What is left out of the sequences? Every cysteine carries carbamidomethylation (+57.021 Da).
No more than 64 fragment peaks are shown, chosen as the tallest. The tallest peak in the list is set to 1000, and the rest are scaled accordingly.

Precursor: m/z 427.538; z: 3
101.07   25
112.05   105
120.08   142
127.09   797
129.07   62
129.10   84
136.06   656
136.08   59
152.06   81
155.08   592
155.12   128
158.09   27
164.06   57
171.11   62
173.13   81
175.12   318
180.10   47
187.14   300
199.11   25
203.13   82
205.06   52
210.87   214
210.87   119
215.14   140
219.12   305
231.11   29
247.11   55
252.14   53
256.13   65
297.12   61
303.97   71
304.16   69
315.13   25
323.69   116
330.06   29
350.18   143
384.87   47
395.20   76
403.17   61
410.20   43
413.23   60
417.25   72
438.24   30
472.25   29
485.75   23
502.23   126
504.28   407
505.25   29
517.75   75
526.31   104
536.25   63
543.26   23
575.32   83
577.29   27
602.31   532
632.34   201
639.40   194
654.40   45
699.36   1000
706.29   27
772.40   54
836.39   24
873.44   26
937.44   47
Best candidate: M[+15.9949]VPTGM[+15.9949]GASLER (near certain)
Modified residues: oxidation on M1 and oxidation on M6 | Elemental formula: C51H89N15O19S2 | Monoisotopic mass: 1279.5901 Da | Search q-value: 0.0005 | Protein: Heterogeneous nuclear ribonucleoprotein M (Hnrnpm, Q9D0E1) | Location: 531-542 | Species: Mus musculus | Measured neutral mass: 1279.592 Da | Stretches of unproven order: M1-V2
Annotation:
m/z 158.09: y1-NH3
m/z 175.12: y1
m/z 219.12: a2
m/z 247.11: b2
m/z 256.13: int. PTG
m/z 304.16: y2
m/z 403.17: int. PTGM[+15.9949]
m/z 417.25: y3
m/z 438.24: b5-CH4SO
m/z 485.75: y10-CH4SO(2+)
m/z 502.23: b5
m/z 504.28: y4
m/z 517.75: y10(2+)
m/z 575.32: y5
m/z 632.34: y6
m/z 706.29: b7
m/z 772.40: y8-CH4SO
m/z 836.39: y8
m/z 873.44: y9-CH4SO
m/z 937.44: y9

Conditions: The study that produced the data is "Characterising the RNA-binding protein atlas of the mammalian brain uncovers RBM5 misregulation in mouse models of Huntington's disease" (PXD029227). The sample analysed here came from Mus musculus. Sample details: material: brain hemisphere dissociated cells; genotype: wild type (R6/2 littermate); treatment: UV cross-linked (254 nm); extract: oligo(dT) pull-down of RNA-bound peptides; method: Q Exactive HF, C18 nanoLC, DDA. Digestion: trypsin. Frag. method: HCD.